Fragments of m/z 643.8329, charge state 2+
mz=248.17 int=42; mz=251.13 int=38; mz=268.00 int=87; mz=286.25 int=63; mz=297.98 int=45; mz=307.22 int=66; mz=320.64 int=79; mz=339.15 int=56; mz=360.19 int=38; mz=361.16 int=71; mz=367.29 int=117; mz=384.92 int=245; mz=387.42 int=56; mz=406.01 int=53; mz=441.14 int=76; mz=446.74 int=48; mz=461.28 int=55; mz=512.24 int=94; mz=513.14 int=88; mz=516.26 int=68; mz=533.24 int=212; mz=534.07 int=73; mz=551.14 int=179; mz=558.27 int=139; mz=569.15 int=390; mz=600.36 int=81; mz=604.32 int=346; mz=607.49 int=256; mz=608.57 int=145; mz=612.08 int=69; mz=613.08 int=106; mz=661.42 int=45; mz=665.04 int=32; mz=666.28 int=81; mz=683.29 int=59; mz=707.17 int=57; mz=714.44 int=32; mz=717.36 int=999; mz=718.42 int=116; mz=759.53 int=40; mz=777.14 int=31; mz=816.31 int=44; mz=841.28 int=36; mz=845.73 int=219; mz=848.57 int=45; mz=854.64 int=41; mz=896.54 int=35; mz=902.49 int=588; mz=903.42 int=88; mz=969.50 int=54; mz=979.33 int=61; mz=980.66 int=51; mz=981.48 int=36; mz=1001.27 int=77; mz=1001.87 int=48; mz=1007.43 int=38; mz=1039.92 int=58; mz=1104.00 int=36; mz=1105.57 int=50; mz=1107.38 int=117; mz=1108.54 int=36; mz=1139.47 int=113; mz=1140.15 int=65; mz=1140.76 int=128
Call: [+42.0106]-ENVGQIDQITK 0.80
Peaks accounted for: 248.17 (y2) | 268.00 (b2-18) | 286.25 (b2) | 361.16 (y3) | 367.29 (b3-18) | 384.92 (b3) | 558.27 (y10^2) | 604.32 (y5) | 666.28 (b6-17) | 683.29 (b6) | 717.36 (y6) | 718.42 (y6 M+1) | 845.73 (y7) | 902.49 (y8) | 903.42 (y8 M+1) | 1140.76 (b10)

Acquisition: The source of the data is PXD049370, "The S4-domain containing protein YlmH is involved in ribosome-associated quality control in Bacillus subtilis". Organism: Bacillus subtilis subsp. subtilis str. 168. The digesting enzyme was trypsin. Spectra from Q Exactive Plus. The fragment scans are low resolution (about ±0.5 m/z).